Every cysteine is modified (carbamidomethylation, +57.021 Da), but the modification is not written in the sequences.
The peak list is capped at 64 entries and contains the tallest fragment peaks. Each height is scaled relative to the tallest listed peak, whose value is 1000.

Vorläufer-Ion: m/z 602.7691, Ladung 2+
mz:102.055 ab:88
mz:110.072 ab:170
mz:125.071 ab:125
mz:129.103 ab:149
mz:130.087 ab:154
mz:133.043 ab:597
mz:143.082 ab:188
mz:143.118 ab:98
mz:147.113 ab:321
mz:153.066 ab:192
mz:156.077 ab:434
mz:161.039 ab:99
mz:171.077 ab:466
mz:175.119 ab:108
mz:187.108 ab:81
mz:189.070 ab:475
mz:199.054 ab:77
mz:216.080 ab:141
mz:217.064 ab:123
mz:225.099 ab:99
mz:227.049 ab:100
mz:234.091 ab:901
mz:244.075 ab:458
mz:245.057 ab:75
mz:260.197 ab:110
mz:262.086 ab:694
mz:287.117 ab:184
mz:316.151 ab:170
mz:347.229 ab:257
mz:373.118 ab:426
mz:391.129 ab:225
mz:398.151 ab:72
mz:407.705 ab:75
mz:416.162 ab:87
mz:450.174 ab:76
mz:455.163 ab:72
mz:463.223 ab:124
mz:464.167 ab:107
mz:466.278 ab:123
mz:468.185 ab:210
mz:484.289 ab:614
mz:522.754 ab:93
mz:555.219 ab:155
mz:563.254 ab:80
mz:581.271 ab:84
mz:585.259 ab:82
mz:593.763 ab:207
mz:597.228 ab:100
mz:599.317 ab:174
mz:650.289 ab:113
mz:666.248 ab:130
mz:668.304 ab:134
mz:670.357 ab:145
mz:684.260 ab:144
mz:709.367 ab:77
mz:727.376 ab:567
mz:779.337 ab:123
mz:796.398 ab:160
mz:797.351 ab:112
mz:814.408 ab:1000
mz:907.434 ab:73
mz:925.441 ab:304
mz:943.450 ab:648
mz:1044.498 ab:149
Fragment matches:
ion	m/z
immonium E	102.055
immonium H	110.072
y1-H2O	129.103
y1-NH3	130.087
a1	133.043
y1	147.113
internal HS	225.099
a2	234.091
b2-H2O	244.075
y2	260.197
b2	262.086
y3	347.229
b3-H2O	373.118
b3	391.129
y8++	407.705
y9-H2O++	463.223
b9-H2O++	464.167
y4-H2O	466.278
y4	484.289
y10++	522.754
precursor-H2O++	593.763
y5	599.317
y6	670.357
y7-H2O	709.367
y7	727.376
y8-H2O	796.398
y8	814.408
y9-H2O	925.441
y9	943.450
y10	1044.498
Putative peptide: CTESGADHSIK
Certainty: confident, 99%
Mass error: +3.9 ppm | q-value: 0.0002

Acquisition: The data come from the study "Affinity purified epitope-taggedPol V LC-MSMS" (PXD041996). Organism(s): Arabidopsis thaliana. Experimental condition: strain: T87 cell line; material: cultured cells; genotype: stably expressing 3xFLAG-10xHis-NRPE1 and GFP; extract: anti-FLAG affinity purified Pol V complex; medium: JPL3 medium. Proteolysis was carried out with trypsin. Precursors were fragmented using HCD; instrument: Q Exactive.